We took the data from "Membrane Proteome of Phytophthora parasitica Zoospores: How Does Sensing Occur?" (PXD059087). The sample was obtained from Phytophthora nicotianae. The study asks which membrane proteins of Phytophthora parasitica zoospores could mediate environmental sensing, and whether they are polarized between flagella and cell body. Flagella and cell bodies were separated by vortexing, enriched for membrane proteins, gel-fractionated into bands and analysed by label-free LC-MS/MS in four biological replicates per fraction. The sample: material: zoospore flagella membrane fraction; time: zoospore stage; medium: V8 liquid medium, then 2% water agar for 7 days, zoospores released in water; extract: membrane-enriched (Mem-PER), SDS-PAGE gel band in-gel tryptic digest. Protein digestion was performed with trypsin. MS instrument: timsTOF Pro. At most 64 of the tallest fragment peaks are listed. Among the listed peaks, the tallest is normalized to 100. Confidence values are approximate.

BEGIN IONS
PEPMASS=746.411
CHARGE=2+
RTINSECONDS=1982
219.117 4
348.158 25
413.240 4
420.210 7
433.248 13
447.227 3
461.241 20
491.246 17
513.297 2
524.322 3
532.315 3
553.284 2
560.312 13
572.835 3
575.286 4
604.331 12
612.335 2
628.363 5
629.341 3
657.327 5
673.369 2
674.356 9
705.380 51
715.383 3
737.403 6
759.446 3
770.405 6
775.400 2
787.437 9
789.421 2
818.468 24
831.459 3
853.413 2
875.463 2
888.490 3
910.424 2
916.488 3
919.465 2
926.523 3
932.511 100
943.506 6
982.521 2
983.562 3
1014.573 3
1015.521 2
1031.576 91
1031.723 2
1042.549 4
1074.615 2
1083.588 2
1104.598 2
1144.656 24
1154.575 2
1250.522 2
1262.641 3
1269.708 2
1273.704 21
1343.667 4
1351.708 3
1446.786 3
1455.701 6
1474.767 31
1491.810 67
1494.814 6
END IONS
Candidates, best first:
1) FAEIVNLTLASGEK (confident, 99%)
Molecular formula: C67H110N16O22
Calculated mass: 1490.7981 Da
Bond coverage: 9 of 13
Precursor neutral mass: 1490.807 Da
Order not shown by the fragments: F1-A2, S11-K14
Identified fragments: y9 (932.511) | y10 (1031.576) | parent (1491.810) | y7 (705.380) | b3 (348.158) | y11 (1144.656) | y8 (818.468) | y12 (1273.704) | b4 (461.241) | y5 (491.246) | b5 (560.312) | a4 (433.248) | y6 (604.331) | b7 (787.437) | b6 (674.356) | y4 (420.210) | parent-H2O^2 (737.403) | b7-NH3 (770.405) | b6-NH3 (657.327) | b2 (219.117) | int. AEIV (413.240) | a7 (759.446) | b9-H2O (983.562) | a5 (532.315) | y11^2 (572.835) | b8 (888.490)